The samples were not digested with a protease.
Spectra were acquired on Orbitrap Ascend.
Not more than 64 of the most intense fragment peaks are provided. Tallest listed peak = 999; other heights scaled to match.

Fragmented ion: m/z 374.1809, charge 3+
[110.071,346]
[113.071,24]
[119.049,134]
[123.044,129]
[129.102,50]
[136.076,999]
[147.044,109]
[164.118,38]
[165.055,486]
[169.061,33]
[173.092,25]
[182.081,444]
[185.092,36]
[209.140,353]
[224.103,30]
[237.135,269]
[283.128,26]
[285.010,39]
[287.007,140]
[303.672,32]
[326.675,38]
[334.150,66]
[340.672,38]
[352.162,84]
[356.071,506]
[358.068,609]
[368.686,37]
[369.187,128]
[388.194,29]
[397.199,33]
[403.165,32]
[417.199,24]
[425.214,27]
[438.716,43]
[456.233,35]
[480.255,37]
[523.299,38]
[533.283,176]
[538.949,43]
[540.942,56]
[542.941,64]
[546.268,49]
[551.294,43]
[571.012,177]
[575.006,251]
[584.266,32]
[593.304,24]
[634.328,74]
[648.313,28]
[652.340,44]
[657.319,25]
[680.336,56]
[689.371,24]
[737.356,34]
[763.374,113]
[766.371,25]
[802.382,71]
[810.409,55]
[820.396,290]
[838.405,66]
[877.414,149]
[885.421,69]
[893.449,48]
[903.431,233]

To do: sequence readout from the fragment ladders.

Precursor m/z 374.1809 at 3+ works out to 1119.521 Da neutral mass.

b ions read from the N-terminal end; the starting point is a proton (1.007):
b2 237.135: +236.128 = perhaps H + V (order unknown)
b3 352.162: +115.027 = D
b4 480.255: +128.093 = K
b5 551.294: +71.039 = A
b6 680.336: +129.042 = E
b7 737.356: +57.020 = G
b8 838.405: +101.049 = T
Remaining mass between the last b ion and MH+ - H2O: 264.11 = perhaps T + Y (order unknown)

These singly charged ions give only part of the sequence: <236.128>DKAEGT<264.11>.

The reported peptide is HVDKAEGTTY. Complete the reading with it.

236.128 Da is HV, whose residues add up to 236.127.
264.11 Da is TY, whose residues add up to 264.111.
Whole peptide: calculated 1119.520 Da, measured 1119.521.

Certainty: near certain
Peak assignments: immonium H at 110.07, immonium Y at 136.08, y1 at 182.08, a2 at 209.14, b2 at 237.14, y2 at 283.13, b3-H2O at 334.15, b6++ at 340.67, b3 at 352.16, b4 at 480.26, a5 at 523.30, b5-H2O at 533.28, b5 at 551.29, a6 at 652.34, b6 at 680.34, b7 at 737.36, a8 at 810.41, b8-H2O at 820.40, b8 at 838.41